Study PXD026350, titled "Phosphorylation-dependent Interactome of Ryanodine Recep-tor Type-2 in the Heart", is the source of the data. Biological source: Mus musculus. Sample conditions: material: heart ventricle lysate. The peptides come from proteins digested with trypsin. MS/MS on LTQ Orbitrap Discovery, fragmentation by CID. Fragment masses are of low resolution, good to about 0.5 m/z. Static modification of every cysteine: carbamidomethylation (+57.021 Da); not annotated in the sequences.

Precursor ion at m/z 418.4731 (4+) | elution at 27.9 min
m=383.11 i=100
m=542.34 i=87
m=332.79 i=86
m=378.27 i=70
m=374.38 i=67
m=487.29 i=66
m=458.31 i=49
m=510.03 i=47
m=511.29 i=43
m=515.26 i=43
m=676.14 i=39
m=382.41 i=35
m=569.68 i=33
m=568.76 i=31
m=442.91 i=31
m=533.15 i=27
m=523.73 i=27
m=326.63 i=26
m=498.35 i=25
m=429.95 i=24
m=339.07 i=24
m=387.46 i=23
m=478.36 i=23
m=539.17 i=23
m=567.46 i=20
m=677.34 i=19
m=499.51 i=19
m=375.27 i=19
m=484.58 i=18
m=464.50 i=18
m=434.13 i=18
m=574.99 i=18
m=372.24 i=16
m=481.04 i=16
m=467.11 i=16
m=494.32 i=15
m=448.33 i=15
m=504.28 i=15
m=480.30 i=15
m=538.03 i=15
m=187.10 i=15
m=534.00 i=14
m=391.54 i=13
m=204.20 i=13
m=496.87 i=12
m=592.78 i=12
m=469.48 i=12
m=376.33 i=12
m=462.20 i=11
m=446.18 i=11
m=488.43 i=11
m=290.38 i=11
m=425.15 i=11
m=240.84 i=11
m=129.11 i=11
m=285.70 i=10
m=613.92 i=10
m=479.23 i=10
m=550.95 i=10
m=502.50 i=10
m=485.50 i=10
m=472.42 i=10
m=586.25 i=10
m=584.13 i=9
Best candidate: [+42.0106]-THEEHHAAKTLGIGK
Estimated confidence: near certain, 99%
Theoretical neutral mass: 1669.8536 Da
Mass error: +5.8 ppm
Matched intensity: 41%
Backbone bonds with an ion: 10 of 14
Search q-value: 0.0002
From protein: ATP-dependent 6-phosphofructokinase, muscle type (Pfkm, P47857)
Species: Mus musculus
Fragment matches: 204.20 y2; 374.38 y4; 487.29 y5; 429.95 y9++; 498.35 y10++; 332.79 y10+++; 378.27 y11+++; 510.03 y14+++; 539.17 b4; 676.14 b5; 442.91 b7++; 478.36 b8++; 542.34 b9++; 592.78 b10++; 129.11 y1-H2O; 375.27 y4 M+1; 488.43 y5 M+1